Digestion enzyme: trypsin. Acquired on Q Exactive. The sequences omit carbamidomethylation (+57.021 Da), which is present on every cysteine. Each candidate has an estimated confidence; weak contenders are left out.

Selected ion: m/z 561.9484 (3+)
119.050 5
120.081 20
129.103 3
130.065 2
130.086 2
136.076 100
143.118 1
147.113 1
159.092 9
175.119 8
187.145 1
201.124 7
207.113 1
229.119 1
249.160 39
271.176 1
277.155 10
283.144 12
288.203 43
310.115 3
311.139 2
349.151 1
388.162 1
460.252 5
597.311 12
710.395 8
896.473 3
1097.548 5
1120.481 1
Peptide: YLYFSNWLHGDIR (confidence 99%)
Modifications: none
Monoisotopic mass: 1682.8205 Da
Mass error: +1.7 ppm
Share of listed intensity explained: 94%
Backbone bonds with an ion: 8 of 12
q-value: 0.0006
Stretches of unproven order: Y1-L2, Y3-F4, S5-N6, G10-D11
Ion assignments:
120.081  Imm-F
136.076  Imm-Y
159.092  Imm-W
175.119  y1
201.124  internal-DI-CO
229.119  internal-DI
249.160  a2
271.176  y2-NH3
277.155  b2
283.144  internal-YF-CO
288.203  y2
310.115  internal-HGD
311.139  internal-YF
349.151  internal-FSN
388.162  internal-SNW
460.252  y4
597.311  y5
710.395  y6
896.473  y7
1097.548  y9